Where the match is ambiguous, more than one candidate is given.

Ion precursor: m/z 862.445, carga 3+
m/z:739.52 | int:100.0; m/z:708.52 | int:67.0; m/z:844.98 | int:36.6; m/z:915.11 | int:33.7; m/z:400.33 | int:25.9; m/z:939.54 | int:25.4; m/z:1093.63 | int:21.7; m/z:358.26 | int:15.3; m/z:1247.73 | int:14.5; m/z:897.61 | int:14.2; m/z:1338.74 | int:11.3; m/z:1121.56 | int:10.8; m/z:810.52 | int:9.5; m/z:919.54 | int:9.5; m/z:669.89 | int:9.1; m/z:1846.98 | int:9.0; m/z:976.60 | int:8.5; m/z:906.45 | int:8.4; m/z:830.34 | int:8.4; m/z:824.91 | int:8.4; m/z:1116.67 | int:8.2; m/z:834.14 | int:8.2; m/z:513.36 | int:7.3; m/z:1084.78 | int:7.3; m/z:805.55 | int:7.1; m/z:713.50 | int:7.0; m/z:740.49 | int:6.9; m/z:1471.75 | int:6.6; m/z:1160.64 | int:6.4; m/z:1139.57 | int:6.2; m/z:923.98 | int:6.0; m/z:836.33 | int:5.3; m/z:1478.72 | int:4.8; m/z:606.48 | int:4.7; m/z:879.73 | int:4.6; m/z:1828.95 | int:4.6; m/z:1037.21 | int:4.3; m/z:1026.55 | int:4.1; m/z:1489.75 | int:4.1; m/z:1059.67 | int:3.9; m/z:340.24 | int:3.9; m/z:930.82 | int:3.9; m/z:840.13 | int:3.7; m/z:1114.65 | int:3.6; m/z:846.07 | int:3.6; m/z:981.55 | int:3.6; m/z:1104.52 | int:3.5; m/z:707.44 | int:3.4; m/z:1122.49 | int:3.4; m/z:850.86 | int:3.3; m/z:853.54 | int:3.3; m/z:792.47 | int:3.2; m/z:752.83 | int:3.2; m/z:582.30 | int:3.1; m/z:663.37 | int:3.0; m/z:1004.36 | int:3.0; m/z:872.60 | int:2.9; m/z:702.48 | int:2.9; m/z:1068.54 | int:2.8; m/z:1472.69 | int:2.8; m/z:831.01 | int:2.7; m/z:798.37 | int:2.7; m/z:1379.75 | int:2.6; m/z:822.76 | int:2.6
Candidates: {"(tmt)-QPPGVPNGPSSPTNESAPELPQR": "confident, 99%"}
Monoisotopic mass: 2584.3084 Da
Bond coverage: 12 of 22
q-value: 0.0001
From protein: WAS/WASL-interacting protein family member 2 (WIPF2, Q8TF74)
Species: Homo sapiens
Observed mass: 2584.313 Da
Stretches of unproven order: P2-V5, P6-N7, P9-S10, P12-N14, P18-E19, P21-R23
Matched peaks:
m/z:739.52 | int:100.0 | assignment:y6; m/z:708.52 | int:67.0 | assignment:b5; m/z:844.98 | int:36.6 | assignment:b15²⁺; m/z:915.11 | int:33.7 | assignment:b17-H2O²⁺; m/z:400.33 | int:25.9 | assignment:y3; m/z:939.54 | int:25.4 | assignment:y18²⁺; m/z:1093.63 | int:21.7 | assignment:b20²⁺; m/z:358.26 | int:15.3 | assignment:b1; m/z:1247.73 | int:14.5 | assignment:b11; m/z:897.61 | int:14.2 | assignment:y8; m/z:1338.74 | int:11.3 | assignment:y12; m/z:1121.56 | int:10.8 | assignment:unknown; m/z:810.52 | int:9.5 | assignment:y7; m/z:919.54 | int:9.5 | assignment:b7; m/z:669.89 | int:9.1 | assignment:y12²⁺; m/z:1846.98 | int:9.0 | assignment:b17; m/z:976.60 | int:8.5 | assignment:b8; m/z:906.45 | int:8.4 | assignment:unknown; m/z:830.34 | int:8.4 | assignment:unknown; m/z:824.91 | int:8.4 | assignment:y16-H2O²⁺; m/z:1116.67 | int:8.2 | assignment:unknown; m/z:834.14 | int:8.2 | assignment:y16²⁺; m/z:513.36 | int:7.3 | assignment:y4; m/z:1084.78 | int:7.3 | assignment:b20-H2O²⁺; m/z:805.55 | int:7.1 | assignment:unknown; m/z:713.50 | int:7.0 | assignment:y13²⁺; m/z:740.49 | int:6.9 | assignment:y6+i; m/z:1471.75 | int:6.6 | assignment:unknown; m/z:1160.64 | int:6.4 | assignment:b10; m/z:1139.57 | int:6.2 | assignment:unknown; m/z:923.98 | int:6.0 | assignment:b17²⁺; m/z:836.33 | int:5.3 | assignment:unknown; m/z:1478.72 | int:4.8 | assignment:unknown; m/z:606.48 | int:4.7 | assignment:unknown; m/z:879.73 | int:4.6 | assignment:unknown; m/z:1828.95 | int:4.6 | assignment:b17-H2O; m/z:1037.21 | int:4.3 | assignment:b19²⁺; m/z:1026.55 | int:4.1 | assignment:y9; m/z:1489.75 | int:4.1 | assignment:unknown; m/z:1059.67 | int:3.9 | assignment:unknown; m/z:340.24 | int:3.9 | assignment:unknown; m/z:930.82 | int:3.9 | assignment:unknown; m/z:840.13 | int:3.7 | assignment:unknown; m/z:1114.65 | int:3.6 | assignment:y22²⁺; m/z:846.07 | int:3.6 | assignment:unknown; m/z:981.55 | int:3.6 | assignment:unknown; m/z:1104.52 | int:3.5 | assignment:unknown; m/z:707.44 | int:3.4 | assignment:unknown; m/z:1122.49 | int:3.4 | assignment:unknown; m/z:850.86 | int:3.3 | assignment:unknown; m/z:853.54 | int:3.3 | assignment:unknown; m/z:792.47 | int:3.2 | assignment:y7-H2O; m/z:752.83 | int:3.2 | assignment:unknown; m/z:582.30 | int:3.1 | assignment:unknown; m/z:663.37 | int:3.0 | assignment:unknown; m/z:1004.36 | int:3.0 | assignment:unknown; m/z:872.60 | int:2.9 | assignment:unknown; m/z:702.48 | int:2.9 | assignment:unknown; m/z:1068.54 | int:2.8 | assignment:unknown; m/z:1472.69 | int:2.8 | assignment:unknown; m/z:831.01 | int:2.7 | assignment:unknown; m/z:798.37 | int:2.7 | assignment:unknown; m/z:1379.75 | int:2.6 | assignment:unknown; m/z:822.76 | int:2.6 | assignment:unknown

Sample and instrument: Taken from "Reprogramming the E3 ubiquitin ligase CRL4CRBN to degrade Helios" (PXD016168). Sampled organism(s): Homo sapiens. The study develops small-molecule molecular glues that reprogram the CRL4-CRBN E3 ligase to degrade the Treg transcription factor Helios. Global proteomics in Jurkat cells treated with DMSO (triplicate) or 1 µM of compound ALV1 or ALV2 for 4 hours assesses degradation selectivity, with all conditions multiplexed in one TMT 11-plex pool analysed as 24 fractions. The proteins underwent trypsin digestion. Fragmentation by CID; spectra measured on Orbitrap Fusion Lumos. Low-resolution MS/MS; allow 0.5 m/z on fragment masses.